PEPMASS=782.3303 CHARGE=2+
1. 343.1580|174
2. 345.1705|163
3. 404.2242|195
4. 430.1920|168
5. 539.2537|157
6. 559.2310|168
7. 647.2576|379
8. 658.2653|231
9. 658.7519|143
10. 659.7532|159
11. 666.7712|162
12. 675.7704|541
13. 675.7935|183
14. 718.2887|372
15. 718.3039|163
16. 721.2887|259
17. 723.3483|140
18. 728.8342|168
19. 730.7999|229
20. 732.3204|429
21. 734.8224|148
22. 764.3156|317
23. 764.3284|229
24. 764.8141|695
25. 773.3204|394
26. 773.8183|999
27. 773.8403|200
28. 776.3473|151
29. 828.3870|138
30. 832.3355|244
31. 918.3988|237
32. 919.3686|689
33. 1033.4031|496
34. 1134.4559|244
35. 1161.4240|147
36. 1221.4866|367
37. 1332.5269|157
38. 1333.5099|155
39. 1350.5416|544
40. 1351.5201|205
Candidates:
1. NVESTNSNAY[+79.9663]TQR (0.99)
Matched intensity: 59%
Protein match: Leucine zipper protein 1 (LUZP1, Q86V48)
Location: 943-955
Precursor neutral mass: 1562.646 Da
Fragment matches: {"404.2242": "y3", "647.2576": "y4", "718.2887": "y5", "832.3355": "y6", "919.3686": "y7", "1033.4031": "y8", "1134.4559": "y9", "1221.4866": "y10", "1350.5416": "y11", "675.7704": "y11 2+", "343.1580": "b3", "430.1920": "b4", "732.3204": "b7", "1332.5269": "y11-H2O", "1333.5099": "y11-NH3", "666.7712": "y11-H2O 2+", "773.3204": "parent-H2O 2+", "773.8183": "parent-NH3 2+"}

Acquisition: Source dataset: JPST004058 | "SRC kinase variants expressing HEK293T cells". The specimen is from Homo sapiens. Sample details: strain: HEK293T; material: cell lysate; extract: TiO2 phosphopeptide enrichment. Proteins were cut into peptides with trypsin.